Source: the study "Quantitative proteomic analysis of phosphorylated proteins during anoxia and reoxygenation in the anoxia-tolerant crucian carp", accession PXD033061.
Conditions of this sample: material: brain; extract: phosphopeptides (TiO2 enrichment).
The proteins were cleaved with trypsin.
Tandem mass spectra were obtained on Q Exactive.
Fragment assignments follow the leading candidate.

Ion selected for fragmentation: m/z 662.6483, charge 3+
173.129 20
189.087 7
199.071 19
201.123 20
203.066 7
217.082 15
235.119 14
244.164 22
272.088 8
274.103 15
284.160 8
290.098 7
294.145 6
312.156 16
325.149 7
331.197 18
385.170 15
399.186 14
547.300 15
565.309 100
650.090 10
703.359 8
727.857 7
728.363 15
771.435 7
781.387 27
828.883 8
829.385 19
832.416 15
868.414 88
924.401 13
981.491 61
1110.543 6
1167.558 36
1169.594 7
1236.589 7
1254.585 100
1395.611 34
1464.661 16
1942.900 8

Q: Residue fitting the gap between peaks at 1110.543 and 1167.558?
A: It works out to 57.015, which fits glycine (G) (residue mass 57.021).

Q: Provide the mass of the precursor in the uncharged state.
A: 1984.923 Da, which is the difference m/z − 1.00728 multiplied by 3.

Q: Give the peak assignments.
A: 173.13 -> int(SI-CO), 189.09 -> a2, 199.07 -> b2-H2O, 201.12 -> int(SI), 203.07 -> int(SD), 217.08 -> b2, 235.12 -> int(PH), 244.16 -> y2, 272.09 -> int(SDS-H2O), 274.10 -> int(SGE), 290.10 -> int(SDS), 312.16 -> b3-H2O, 331.20 -> y3, 399.19 -> b4-H2O, 547.30 -> y5-H2O, 565.31 -> y5, 727.86 -> y14^2, 781.39 -> y7, 828.88 -> y16^2, 868.41 -> y8, 981.49 -> y9, 1110.54 -> y10, 1167.56 -> y11, 1236.59 -> y12-H2O, 1254.59 -> y12

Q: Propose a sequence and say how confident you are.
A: ESISDSLSGELSTDPHSPK
Conf.: 99%